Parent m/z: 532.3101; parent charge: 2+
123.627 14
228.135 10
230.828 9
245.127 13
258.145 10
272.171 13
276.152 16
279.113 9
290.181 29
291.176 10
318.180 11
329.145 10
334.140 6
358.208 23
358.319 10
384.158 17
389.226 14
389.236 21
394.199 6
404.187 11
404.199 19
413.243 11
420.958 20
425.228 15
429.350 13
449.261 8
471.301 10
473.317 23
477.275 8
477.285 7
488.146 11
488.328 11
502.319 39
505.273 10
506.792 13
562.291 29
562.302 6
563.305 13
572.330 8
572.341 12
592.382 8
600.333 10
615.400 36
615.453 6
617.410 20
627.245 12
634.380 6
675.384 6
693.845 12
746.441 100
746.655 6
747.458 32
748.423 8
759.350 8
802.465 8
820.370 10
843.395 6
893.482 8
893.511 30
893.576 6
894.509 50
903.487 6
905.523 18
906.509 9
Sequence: [+57.0215]-LFMLLLEK, 85% or other, 15%
Formula: C51H86N10O12S; Calculated mass: 1062.6147 Da; Precursor error: -8.5 ppm; Matched intensity: 31%; Taxon: Homo sapiens; Precursor neutral mass: 1062.606 Da
Annotation:
mz,ion
276.152,y2
389.236,y3
502.319,y4
615.400,y5
746.441,y6
893.511,y7
318.180,b2
562.302,b4
675.384,b5
258.145,y2-H2O
290.181,a2

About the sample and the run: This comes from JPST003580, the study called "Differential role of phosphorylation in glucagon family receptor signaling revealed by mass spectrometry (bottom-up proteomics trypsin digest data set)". Sample: Homo sapiens. Experimental condition: strain: FreeStyle 293-F; material: cells; treatment: vehicle (DMSO); time: 10 min. Protease used: trypsin.